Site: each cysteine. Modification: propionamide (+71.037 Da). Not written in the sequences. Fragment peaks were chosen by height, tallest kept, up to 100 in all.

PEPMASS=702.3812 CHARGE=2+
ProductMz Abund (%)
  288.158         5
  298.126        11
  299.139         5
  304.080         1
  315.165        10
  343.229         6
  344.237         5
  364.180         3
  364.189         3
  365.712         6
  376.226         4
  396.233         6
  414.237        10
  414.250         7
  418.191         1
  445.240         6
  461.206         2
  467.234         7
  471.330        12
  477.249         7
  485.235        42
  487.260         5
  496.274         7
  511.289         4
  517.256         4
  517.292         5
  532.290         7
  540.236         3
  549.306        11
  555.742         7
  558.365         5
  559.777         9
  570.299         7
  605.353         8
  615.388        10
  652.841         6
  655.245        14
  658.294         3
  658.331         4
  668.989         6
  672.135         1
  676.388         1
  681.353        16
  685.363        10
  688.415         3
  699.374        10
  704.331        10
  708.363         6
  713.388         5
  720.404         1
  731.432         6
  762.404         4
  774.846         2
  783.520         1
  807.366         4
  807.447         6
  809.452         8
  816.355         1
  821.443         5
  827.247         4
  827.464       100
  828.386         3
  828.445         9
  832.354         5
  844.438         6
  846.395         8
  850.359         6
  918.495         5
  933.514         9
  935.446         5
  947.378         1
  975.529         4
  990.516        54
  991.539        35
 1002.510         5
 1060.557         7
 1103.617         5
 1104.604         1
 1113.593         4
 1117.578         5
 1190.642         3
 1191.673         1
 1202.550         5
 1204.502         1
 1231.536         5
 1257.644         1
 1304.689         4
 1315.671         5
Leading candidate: VNSLYPDGSKPVK (almost certain, 99%)
Elemental formula: C63H102N16O20
Theoretical neutral mass: 1402.7456 Da
Precursor error: +1.6 ppm
Intensity explained: 44%
Bonds covered: 11 of 12
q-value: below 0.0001
Protein match: Transgelin (TAGLN, Q01995)
Species: Homo sapiens
Neutral mass: 1402.748 Da
Peptide ends: one end was not made by the enzyme
Order taken from the database: P11-V12
Matched peaks: [(315.17, "int(NSL)"), (343.23, "y3"), (364.19, "int(SLY)"), (365.71, "y7 2+"), (414.24, "b4"), (471.33, "y4"), (485.24, "int(PDGSK)"), (487.26, "y9-NH3 2+"), (558.37, "y5"), (615.39, "y6"), (652.84, "y12 2+"), (713.39, "y7-NH3"), (809.45, "y8-H2O"), (827.46, "y8"), (828.39, "b8-H2O"), (846.40, "b8"), (990.52, "y9"), (1103.62, "y10"), (1190.64, "y11"), (1257.64, "b12"), (1304.69, "y12")]

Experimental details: The sample material stems from Homo sapiens. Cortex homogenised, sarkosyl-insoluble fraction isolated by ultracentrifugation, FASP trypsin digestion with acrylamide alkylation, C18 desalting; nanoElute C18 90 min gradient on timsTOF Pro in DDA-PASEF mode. Experimental condition: material: cerebral cortex; clinical group: Alzheimer disease; extract: sarkosyl-insoluble fraction. Protein cleavage by trypsin. Tandem mass spectra were obtained on timsTOF Pro.